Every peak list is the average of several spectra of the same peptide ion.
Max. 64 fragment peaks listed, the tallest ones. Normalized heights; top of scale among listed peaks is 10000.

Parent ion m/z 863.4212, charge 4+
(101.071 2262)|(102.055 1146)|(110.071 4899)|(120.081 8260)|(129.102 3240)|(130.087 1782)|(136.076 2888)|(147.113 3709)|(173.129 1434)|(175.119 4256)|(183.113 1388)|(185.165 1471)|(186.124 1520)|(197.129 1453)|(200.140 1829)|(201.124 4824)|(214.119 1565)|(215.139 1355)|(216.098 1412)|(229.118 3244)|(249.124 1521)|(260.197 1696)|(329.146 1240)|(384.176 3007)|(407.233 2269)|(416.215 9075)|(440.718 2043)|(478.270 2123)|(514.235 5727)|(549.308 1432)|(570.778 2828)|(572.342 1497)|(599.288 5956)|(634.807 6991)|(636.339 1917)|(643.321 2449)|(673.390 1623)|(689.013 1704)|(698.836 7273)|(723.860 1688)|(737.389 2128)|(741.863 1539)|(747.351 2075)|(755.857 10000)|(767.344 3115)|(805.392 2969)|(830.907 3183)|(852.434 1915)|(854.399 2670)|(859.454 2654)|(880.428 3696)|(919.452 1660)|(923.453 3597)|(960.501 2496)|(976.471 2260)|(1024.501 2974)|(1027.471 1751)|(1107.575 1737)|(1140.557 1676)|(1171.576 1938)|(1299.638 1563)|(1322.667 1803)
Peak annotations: 147.113 is y1 | 260.197 is y2 | 407.233 is y3 | 478.270 is y4 | 549.308 is y5 | 636.339 is y6 | 737.389 is y7 | 923.453 is y9 | 1024.501 is y10 | 1171.576 is y11 | 1299.638 is y13 | 767.344 is b7 | 384.176 is b7++ | 880.428 is b8 | 440.718 is b8++ | 1027.471 is b9 | 514.235 is b9++ | 1140.557 is b10 | 570.778 is b10++ | 599.288 is b11++ | 634.807 is b12++ | 698.836 is b13++ | 755.857 is b14++ | 805.392 is b15++ | 919.452 is b17++ | 976.471 is b18++ | 689.013 is b19+++ | 129.102 is y1-H2O | 130.087 is y1-NH3 | 572.342 is y6-CH4SO | 673.390 is y7-CH4SO | 859.454 is y9-CH4SO | 960.501 is y10-CH4SO | 1107.575 is y11-CH4SO | 1322.667 is y14-CH4SO | 741.863 is y15-NH3++ | 747.351 is b14-NH3++ | 854.399 is b16-NH3++ | 852.434 is a8 | 173.129 is int(LS-CO) | 183.113 is int(LS-H2O) | 186.124 is int(NV-CO) | 201.124 is int(LS) | 214.119 is int(NV) | 216.098 is int(SGA) | 229.118 is int(DL) | 249.124 is int(FT) | 329.146 is int(NVD) | 101.071 is Q immonium | 102.055 is E immonium | 110.071 is H immonium | 120.081 is F immonium
Call: REAEGSHIM(+15.99)LGAQNVDLNLSGAFTGETSAAM(+15.99)LK
Confidence in the match: confident
Modified residues: oxidation on M9 and oxidation on M31 | Elemental formula: C144H236N42O52S2 | Monoisotopic mass: 3449.6555 Da | Cleavages seen: 23 of 32 | Protein match: Triosephosphate isomerase (tpiA, P0A858) | Location: 52-84 | Order taken from the database: R1-H7, D16-L17, G21-A22, G25-E26

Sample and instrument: Sample from Escherichia coli. Fragmentation = HCD.